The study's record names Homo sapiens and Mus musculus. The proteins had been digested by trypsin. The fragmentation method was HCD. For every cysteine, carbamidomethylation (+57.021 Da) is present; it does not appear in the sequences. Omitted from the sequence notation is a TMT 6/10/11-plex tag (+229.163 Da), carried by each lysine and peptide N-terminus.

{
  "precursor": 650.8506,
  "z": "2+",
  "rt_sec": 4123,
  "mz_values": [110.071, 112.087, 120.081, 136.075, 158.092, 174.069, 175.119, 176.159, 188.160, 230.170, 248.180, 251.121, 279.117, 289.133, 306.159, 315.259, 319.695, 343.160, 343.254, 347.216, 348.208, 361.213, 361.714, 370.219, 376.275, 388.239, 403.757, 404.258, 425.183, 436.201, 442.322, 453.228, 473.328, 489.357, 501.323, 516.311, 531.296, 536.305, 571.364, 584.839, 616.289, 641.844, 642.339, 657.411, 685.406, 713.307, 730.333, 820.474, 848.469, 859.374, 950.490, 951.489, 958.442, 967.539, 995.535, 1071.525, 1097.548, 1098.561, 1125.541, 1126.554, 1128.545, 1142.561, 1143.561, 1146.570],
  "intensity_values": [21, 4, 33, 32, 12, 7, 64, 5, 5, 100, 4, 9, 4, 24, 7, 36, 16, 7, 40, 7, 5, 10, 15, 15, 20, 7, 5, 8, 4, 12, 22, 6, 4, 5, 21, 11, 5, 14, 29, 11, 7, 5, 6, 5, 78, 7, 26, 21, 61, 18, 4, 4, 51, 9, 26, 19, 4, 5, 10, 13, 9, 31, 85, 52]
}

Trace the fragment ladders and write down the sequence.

The precursor at m/z 650.8506, charge 2+, has a neutral mass of 1299.687 Da.

y ladder as read from the C-terminus, with water plus a proton (19.018) as the base:
y1 175.119: +156.101 = R
y2 306.159: +131.040 = M
y3 453.228: +147.069 = F
y4 616.289: +163.061 = Y
y5 730.333: +114.044 = N
y6 859.374: +129.041 = E
y7 958.442: +99.068 = V
From the final y ion to the full peptide (MH+): 342.25 = L/I with the terminal +229.16

b ladder from the N-terminus, baseline proton = 1.007:
b1 343.254: +342.247 = L/I with the terminal +229.16
b2 442.322: +99.068 = V
b3 571.364: +129.042 = E
b4 685.406: +114.042 = N
b5 848.469: +163.063 = Y
b6 995.535: +147.066 = F
From the final b ion to the whole peptide (MH+ minus water): 287.15 = a gap consistent with M + R

The peptide matched here is IVENYFMR; its mass is calculated as 1299.685 Da. Telling L from I takes more than these masses.

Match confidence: secure
Ion assignments:
ion	m/z
y1	175.119
y2	306.159
y3	453.228
y4	616.289
y5	730.333
y6	859.374
y7	958.442
b1	343.254
b2	442.322
b3	571.364
b4	685.406
b5	848.469
b6	995.535
y1-NH3	158.092
y2-NH3	289.133
y3-NH3	436.201
y5-NH3	713.307
a1	315.259
a4	657.411
a5	820.474
a6	967.539
prec-H2O++	641.844
prec-NH3++	642.339
int FM-CO	251.121
int FM	279.117
int VEN	343.160
int NYF	425.183
imm R-NH3	112.087
imm F	120.081
imm Y	136.075
intact tag	230.170